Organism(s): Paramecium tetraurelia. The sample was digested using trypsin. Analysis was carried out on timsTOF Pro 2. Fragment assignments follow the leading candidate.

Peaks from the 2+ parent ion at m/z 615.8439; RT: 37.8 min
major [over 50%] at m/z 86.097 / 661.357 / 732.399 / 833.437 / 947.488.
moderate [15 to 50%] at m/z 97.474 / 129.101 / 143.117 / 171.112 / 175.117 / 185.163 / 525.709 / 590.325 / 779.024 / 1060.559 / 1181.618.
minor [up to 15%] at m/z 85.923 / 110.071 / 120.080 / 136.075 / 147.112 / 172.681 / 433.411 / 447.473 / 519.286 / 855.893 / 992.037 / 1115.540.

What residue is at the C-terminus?
R, arginine.

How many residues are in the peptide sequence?
13 residues long.

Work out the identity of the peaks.
175.117 y1 +R | 519.286 y5 | 590.325 y6 +A | 661.357 y7 +A | 732.399 y8 +A | 833.437 y9 +T | 947.488 y10 +N | 1060.559 y11 +I | 171.112 b2 +AV | 143.117 a2 | 86.097 imm(L/I)

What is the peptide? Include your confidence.
- AVINTAAASSLGR (high)

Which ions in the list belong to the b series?
b2.